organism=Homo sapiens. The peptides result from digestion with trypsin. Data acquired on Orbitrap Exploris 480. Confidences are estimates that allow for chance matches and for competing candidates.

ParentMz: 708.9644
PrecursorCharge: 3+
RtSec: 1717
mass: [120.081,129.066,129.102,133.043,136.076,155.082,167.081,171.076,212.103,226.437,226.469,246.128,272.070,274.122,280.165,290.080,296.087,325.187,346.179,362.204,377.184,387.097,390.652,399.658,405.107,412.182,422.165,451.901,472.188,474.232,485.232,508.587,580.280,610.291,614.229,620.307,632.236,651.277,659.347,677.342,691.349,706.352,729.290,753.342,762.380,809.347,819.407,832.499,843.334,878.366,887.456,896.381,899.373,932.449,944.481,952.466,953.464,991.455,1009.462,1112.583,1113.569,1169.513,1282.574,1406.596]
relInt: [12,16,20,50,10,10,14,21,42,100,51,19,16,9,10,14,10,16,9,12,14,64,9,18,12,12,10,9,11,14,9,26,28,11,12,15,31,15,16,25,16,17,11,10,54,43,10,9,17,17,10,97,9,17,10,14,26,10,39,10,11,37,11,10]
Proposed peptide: EC(cam)DLNPNIC(cam)LSGTC(cam)ENTK
Reliability: very likely, 90%
PTMs: carbamidomethylation on C2, carbamidomethylation on C9 and carbamidomethylation on C14; Calculated mass: 2123.8922 Da; Backbone bonds with an ion: 11 of 17; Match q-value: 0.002; Protein: Fibrillin-1 (FBN1, P35555); Position in protein: 1283-1300; Organism: Homo sapiens; Observed mass: 2123.871 Da; Cleavage: one end was not made by the enzyme
Assigned peaks:
  896.381 y8
  387.097 b3-H2O
  133.043 C(cam) immonium
  809.347 y7
  1009.462 y9
  632.236 b5
  129.102 y1-H2O
  246.128 y4++
  843.334 b7
  878.366 y8-H2O
  272.070 b2-H2O
  325.187 internal-LNP
  651.277 y5
  290.080 b2
  614.229 b5-H2O
  405.107 b3
  362.204 y3
  1282.574 y11
  729.290 b6
  991.455 y9-H2O